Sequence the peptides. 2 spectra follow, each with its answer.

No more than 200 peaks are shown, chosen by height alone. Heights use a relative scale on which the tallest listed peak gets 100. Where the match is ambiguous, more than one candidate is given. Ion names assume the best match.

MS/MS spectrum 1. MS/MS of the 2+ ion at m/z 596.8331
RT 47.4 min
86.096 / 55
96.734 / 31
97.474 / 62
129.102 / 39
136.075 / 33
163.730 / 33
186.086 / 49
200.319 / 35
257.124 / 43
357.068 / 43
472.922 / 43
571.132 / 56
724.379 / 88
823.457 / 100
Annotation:
724.379,y6
823.457,y7
186.086,b3
257.124,b4
129.102,y1-H2O
86.096,L/I immonium
136.075,Y immonium
Possible identities:
#1 AGGALVVYDVTK (90%)

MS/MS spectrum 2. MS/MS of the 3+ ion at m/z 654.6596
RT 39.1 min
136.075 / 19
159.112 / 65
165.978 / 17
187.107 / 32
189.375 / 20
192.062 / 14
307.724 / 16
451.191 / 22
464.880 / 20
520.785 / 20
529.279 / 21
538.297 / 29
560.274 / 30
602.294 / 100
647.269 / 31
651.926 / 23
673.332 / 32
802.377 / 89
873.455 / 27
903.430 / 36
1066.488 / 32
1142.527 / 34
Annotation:
602.294,y5
673.332,y6
802.377,y7
903.430,y8
560.274,y15+++
187.107,b2
538.297,y5-CH4SO
159.112,a2
Possible identities:
#1 VSPEDHPALLTEAPM(+15.99)NPK (90%)

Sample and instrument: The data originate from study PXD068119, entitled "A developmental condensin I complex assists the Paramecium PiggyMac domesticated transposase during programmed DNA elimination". Origin (species): Paramecium tetraurelia. Digestion was done with trypsin. Measured on timsTOF Pro 2.